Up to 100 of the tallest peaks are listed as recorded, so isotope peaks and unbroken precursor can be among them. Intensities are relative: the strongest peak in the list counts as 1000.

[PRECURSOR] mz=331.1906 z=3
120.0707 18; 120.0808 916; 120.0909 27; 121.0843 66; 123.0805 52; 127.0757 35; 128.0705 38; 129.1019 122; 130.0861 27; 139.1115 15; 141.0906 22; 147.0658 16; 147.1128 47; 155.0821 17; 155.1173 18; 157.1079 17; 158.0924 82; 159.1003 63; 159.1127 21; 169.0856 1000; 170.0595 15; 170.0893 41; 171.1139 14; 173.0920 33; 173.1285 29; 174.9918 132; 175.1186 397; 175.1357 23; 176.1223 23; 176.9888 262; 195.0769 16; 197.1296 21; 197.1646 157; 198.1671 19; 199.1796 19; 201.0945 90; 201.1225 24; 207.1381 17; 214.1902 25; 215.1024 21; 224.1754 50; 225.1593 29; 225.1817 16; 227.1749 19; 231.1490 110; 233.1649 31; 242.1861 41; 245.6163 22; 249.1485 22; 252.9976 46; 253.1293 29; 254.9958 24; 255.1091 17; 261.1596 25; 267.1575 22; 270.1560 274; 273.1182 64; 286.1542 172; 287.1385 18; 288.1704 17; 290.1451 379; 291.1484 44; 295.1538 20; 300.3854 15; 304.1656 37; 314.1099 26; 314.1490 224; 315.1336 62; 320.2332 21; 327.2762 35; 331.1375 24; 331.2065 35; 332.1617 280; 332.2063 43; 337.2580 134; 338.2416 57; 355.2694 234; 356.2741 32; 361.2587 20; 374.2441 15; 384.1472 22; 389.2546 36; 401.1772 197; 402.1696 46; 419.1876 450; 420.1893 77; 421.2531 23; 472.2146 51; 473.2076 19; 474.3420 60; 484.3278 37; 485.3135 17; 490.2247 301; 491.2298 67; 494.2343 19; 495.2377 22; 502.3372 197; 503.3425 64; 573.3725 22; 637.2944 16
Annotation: [(175.1186, "y1 +R"), (290.1451, "y2 +D"), (419.1876, "y3 +E"), (490.2247, "y4 +A"), (245.6163, "y4(2+)"), (637.2944, "y5 +F"), (242.1861, "b2 +KL"), (355.2694, "b3 +L"), (502.3372, "b4 +F"), (573.3725, "b5 +A"), (157.1079, "y1-H2O"), (158.0924, "y1-NH3"), (273.1182, "y2-NH3"), (401.1772, "y3-H2O"), (201.0945, "y3-H2O(2+)"), (472.2146, "y4-H2O"), (224.1754, "b2-H2O"), (225.1593, "b2-NH3"), (337.2580, "b3-H2O"), (338.2416, "b3-NH3"), (484.3278, "b4-H2O"), (485.3135, "b4-NH3"), (214.1902, "a2"), (327.2762, "a3"), (474.3420, "a4"), (199.1796, "internal LL-CO"), (227.1749, "internal LL"), (233.1649, "internal LF-CO"), (261.1596, "internal LF"), (374.2441, "internal LLF"), (120.0808, "Imm-F"), (121.0843, "Imm-F M+1"), (176.1223, "y1 M+1"), (291.1484, "y2 M+1"), (356.2741, "b3 M+1"), (420.1893, "y3 M+1"), (491.2298, "y4 M+1"), (503.3425, "b4 M+1")]
First choice: KLLFAEDR
Reliability: 0.99
Mods: none
Precursor error: +0.1 ppm
Explained intensity: 52%
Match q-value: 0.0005
Precursor neutral mass: 990.550 Da
Stretches of unproven order: K1-L2

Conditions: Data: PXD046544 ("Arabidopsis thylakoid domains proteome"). The sample was obtained from Arabidopsis thaliana. Sample conditions: strain: Col-0; genotype: wild type; material: thylakoid grana fraction. Digestion: trypsin. Instrument used: Q Exactive. Fragmentation used: HCD.